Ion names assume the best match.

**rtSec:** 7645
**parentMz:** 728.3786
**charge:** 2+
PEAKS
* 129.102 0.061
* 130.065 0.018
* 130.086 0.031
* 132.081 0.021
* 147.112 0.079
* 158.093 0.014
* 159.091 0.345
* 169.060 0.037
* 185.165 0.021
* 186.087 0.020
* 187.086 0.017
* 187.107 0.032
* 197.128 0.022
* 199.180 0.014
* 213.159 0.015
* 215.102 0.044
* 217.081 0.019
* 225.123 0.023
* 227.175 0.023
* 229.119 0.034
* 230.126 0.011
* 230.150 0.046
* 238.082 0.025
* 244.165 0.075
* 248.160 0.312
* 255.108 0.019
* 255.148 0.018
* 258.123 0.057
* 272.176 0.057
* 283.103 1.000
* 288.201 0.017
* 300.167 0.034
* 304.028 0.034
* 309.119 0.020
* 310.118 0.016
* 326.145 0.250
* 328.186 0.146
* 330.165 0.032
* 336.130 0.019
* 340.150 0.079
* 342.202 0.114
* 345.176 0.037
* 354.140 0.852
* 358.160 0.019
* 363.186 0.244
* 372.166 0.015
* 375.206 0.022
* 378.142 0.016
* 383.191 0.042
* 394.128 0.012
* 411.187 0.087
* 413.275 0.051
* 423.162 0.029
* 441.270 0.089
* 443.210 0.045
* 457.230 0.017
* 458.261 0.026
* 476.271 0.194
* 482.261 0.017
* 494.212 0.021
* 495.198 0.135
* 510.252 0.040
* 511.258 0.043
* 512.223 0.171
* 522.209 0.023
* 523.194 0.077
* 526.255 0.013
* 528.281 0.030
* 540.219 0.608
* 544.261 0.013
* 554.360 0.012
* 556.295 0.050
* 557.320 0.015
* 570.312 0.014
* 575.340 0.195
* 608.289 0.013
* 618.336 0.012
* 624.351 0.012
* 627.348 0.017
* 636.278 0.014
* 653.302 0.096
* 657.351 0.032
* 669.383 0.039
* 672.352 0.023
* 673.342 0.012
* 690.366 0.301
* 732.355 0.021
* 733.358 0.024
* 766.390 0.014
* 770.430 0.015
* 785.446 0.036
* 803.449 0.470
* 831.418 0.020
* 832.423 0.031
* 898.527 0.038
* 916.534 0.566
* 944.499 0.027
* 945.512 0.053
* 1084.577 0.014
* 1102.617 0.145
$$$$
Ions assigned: y1 147.112; y2 248.160; y3 363.186; y4 476.271; y5 575.340; y6 690.366; y7 803.449; y8 916.534; y9 1102.617; b2 169.060; b3 283.103; b4 354.140; b5 540.219; b6 653.302; b7 766.390; y1-H2O 129.102; y1-NH3 130.086; y2-H2O 230.150; y3-H2O 345.176; y4-H2O 458.261; y6-H2O 672.352; y6-NH3 673.342; y7-H2O 785.446; y8-H2O 898.527; b4-H2O 336.130; b5-H2O 522.209; b5-NH3 523.194; b6-NH3 636.278; a3 255.108; a4 326.145; a5 512.223; internal NA-CO 158.093; internal VL-CO 185.165; internal NA 186.087; internal DV-CO 187.107; internal LL-CO 199.180; internal VL 213.159; internal DV 215.102; internal DT 217.081; internal LL 227.175; internal LD 229.119; internal AW-CO 230.126; internal AW 258.123; internal LDV 328.186; internal LDT 330.165; internal LLD 342.202; internal NAW 372.166; internal LLDV 441.270; internal DVLD 443.210; internal WLLD 528.281; immonium W 159.091
Likeliest peptide: [Gln->pyro-Glu]-QGNAWLLDVLDTK (confidence 0.99)
Mods: cyclisation to pyroglutamate on the N-terminus | Monoisotopic mass: 1454.7405 Da | Precursor mass error: +1.4 ppm | Matched intensity: 83% | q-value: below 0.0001 | Protein: Probable malate:quinone oxidoreductase (mqo, A0AAI8QH39) | Protein positions: 212-224 | Organism: Helicobacter cinaedi | Measured neutral mass: 1454.743 Da

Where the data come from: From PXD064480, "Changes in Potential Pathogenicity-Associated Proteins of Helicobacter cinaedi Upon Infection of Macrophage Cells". Species sampled: Helicobacter cinaedi CCUG 18818 = ATCC BAA-847. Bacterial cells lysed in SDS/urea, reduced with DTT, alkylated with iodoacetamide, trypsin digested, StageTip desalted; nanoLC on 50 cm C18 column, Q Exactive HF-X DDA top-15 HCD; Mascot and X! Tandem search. Conditions of this sample: strain: ATCC BAA-847. Enzymatic digestion was performed using trypsin.